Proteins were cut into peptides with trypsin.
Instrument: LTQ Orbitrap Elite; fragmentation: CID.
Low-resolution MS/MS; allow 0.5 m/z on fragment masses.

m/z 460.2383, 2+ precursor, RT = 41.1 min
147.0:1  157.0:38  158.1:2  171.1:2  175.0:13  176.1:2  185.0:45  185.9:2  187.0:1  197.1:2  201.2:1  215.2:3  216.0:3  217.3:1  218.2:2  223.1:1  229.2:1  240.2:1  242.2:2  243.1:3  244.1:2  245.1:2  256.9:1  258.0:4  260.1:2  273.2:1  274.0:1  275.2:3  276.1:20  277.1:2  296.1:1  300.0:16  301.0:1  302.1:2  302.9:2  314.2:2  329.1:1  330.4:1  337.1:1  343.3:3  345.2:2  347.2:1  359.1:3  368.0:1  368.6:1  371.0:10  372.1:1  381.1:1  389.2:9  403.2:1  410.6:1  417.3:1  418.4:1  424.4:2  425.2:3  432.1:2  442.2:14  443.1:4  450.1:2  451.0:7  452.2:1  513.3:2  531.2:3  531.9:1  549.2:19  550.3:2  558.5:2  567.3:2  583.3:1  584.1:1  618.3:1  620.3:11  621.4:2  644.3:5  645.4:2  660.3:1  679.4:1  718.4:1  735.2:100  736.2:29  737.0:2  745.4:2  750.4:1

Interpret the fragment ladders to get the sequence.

Precursor m/z 460.2383 at 2+ works out to 918.462 Da neutral mass.

y series, C-terminal end first, starting from the mass of water plus a proton (19.018):
y1 175.0: +156.0 = R
y2 276.1: +101.1 = T
y3 389.2: +113.1 = L/I
y4 549.2: +160.0 = C(+57.02)
y5 620.3: +71.1 = A
y6 735.2: +114.9 = D
What is left from the last y ion to MH+: 184.3 = a gap that could be A + L/I, or P + S

b-ion ladder, read starting at the N-terminus, from a single proton (1.007):
b2 185.0: +184.0 = a gap that could be A + L/I, or P + S
b3 300.0: +115.0 = D
b4 371.0: +71.0 = A
b6 644.3: +273.3 = a gap that could be C(+57.02) + L/I, or S + W
b7 745.4: +101.1 = T
Whole peptide (MH+, less water) minus the last b ion: 156.1 = R

Sequence with mass gaps: [184.0]DAC[Carbamidomethyl]LTR. L is written for L/I.

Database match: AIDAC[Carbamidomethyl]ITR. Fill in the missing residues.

AI weighs 184.121, for the gap of 184.0.
Its calculated mass is 918.459 Da, and the precursor gives 918.462.

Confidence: 99%
Fragment assignments:
- 157.0: a2 or y1-H2O
- 175.0: y1
- 185.0: b2
- 258.0: y2-H2O
- 275.2: y4(2+)
- 276.1: y2
- 300.0: b3
- 371.0: b4
- 389.2: y3
- 549.2: y4
- 550.3: y4 M+1
- 620.3: y5
- 621.4: y5 M+1
- 644.3: b6
- 645.4: b6 M+1
- 735.2: y6
- 736.2: y6 M+1
- 745.4: b7